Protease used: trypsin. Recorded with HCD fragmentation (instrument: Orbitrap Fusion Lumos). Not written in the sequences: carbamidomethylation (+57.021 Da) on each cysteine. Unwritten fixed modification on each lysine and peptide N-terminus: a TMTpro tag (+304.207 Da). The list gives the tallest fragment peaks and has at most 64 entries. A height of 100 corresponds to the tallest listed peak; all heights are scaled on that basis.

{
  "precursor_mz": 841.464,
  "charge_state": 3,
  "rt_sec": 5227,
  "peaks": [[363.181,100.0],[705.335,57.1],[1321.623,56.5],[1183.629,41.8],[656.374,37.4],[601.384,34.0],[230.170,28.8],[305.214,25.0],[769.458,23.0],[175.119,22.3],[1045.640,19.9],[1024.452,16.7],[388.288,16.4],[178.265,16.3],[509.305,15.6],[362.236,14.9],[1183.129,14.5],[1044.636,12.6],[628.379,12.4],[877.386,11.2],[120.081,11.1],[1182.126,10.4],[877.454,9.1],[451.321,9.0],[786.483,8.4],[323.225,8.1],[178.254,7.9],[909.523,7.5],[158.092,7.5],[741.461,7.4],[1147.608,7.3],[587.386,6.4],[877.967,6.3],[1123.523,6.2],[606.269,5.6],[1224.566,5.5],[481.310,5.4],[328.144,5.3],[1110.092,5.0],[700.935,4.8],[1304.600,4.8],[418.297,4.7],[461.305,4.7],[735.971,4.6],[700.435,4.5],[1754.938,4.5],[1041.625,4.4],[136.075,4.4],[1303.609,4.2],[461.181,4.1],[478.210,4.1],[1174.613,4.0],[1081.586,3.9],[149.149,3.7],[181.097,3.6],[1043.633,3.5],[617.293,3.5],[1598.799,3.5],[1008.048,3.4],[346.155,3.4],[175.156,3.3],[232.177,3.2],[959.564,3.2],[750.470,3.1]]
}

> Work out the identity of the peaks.
y1 = 175.119, y3 = 363.181, y4 = 478.210, y5 = 606.269, y6 = 705.335, y8 = 877.386, y9 = 1024.452, y10 = 1123.523, y11 = 1224.566, y12 = 1321.623, b1 = 362.236, b2 = 509.305, b3 = 656.374, b4 = 769.458, b5^2+ = 601.384, b7^2+ = 700.435, b11^2+ = 909.523, y1-17 = 158.092, y3-17 = 346.155, y4-17 = 461.181, y12-18 = 1303.609, y12-17 = 1304.600, b8-17^2+ = 741.461, a2 = 481.310, a3 = 628.379, int. PTVFGD = 617.293, F immonium = 120.081, whole tag = 305.214, b7^2+ 13C = 700.935

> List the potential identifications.
GFFIKPTVFGDVQDGMR (prob. 99%)

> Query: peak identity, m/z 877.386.
m/z 877.386 is y8: the last 8 residues (GDVQDGMR), charge 1+.

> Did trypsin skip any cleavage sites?
The peptide contains none.